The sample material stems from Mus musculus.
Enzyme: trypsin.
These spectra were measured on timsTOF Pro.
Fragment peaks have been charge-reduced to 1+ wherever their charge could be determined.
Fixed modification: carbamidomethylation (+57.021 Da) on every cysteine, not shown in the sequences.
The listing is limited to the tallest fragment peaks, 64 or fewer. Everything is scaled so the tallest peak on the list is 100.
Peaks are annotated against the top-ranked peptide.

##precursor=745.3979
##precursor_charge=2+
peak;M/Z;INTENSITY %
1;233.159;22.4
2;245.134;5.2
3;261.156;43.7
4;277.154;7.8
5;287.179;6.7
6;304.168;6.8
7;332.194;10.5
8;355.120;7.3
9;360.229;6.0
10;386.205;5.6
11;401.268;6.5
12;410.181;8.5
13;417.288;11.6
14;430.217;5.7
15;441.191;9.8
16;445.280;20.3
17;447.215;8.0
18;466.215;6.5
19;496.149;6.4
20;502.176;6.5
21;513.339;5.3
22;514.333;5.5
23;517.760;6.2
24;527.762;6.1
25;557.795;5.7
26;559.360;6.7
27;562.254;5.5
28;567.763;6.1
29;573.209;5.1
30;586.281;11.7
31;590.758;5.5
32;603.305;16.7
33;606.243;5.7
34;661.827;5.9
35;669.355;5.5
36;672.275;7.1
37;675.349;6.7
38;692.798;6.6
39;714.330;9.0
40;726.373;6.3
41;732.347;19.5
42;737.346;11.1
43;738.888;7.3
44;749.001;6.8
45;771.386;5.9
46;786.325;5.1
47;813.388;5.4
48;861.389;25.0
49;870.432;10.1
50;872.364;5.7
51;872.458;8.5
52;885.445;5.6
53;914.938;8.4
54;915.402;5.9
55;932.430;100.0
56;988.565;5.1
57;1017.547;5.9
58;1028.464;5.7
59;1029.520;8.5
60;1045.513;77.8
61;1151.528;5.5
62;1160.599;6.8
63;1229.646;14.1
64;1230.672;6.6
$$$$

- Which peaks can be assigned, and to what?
  261.156 [b2] | 332.194 [b3] | 360.229 [y3] | 445.280 [b4] | 502.176 [int(EEQD)] | 586.281 [y5-NH3] | 603.305 [y5] | 714.330 [y6-H2O] | 732.347 [y6] | 861.389 [y7] | 915.402 [y8-NH3] | 932.430 [y8] | 1045.513 [y9] | 1229.646 [b11]

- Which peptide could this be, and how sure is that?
  FLALLAEEQDVNK (confident, 99%)